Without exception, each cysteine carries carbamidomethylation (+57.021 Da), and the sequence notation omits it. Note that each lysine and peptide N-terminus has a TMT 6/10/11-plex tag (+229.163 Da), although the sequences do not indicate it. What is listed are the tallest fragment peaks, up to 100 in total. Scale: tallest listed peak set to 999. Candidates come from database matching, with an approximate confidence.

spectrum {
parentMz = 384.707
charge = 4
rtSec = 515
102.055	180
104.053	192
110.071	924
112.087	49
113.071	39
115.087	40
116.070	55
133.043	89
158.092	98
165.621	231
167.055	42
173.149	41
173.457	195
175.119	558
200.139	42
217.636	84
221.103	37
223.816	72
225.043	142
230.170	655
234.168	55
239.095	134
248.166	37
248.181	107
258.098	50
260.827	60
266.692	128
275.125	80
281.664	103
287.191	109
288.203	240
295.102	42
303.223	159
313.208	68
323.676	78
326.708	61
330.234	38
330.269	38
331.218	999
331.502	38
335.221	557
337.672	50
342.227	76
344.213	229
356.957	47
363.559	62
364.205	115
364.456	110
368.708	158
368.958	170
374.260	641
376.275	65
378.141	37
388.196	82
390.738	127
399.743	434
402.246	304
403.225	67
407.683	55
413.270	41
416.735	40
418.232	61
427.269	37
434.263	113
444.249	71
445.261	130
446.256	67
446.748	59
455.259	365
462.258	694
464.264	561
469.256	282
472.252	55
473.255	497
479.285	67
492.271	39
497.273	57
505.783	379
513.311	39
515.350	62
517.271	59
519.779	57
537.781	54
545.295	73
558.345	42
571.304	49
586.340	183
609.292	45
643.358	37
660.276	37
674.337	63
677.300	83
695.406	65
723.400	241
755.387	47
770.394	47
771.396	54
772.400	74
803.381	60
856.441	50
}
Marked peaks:
175.119 y_1 +R
266.692 y_2++ +K
335.221 y_3++ +H
223.816 y_3+++
399.743 y_4++ +E
464.264 y_5++ +E
537.781 y_6++ +M(ox)
331.218 b_1 +T
462.258 b_2 +M
609.292 b_3 +M(ox)
158.092 y_1-NH3
515.350 y_2-NH3
326.708 y_3-NH3++
390.738 y_4-H2O++
455.259 y_5-H2O++
505.783 y_6-CH4SO++
444.249 b_2-H2O
545.295 b_3-CH4SO
674.337 b_4-CH4SO
803.381 b_5-CH4SO
303.223 a_1
434.263 a_2
368.708 parent-CH4SO++++
102.055 immonium E
104.053 immonium M
110.071 immonium H
112.087 immonium R-NH3
230.170 cleaved tag
368.958 parent-CH4SO++++ iso1
Proposed peptide: TMM(ox)EEHKR - firm, 99%
Mods: oxidation on M3; Intensity explained: 54%; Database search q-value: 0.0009; Protein: Meiosis-specific nuclear structural protein 1 (MNS1, Q8NEH6); Measured neutral mass: 1534.799 Da; Order not shown by the fragments: none

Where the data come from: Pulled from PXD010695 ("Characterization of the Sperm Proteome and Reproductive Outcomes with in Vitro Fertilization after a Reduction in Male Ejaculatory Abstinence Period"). Sample organism: Homo sapiens. Conditions of this sample: material: sperm from semen; clinical group: normal. For digestion, trypsin was used. MS/MS on Orbitrap Fusion, fragmentation by HCD.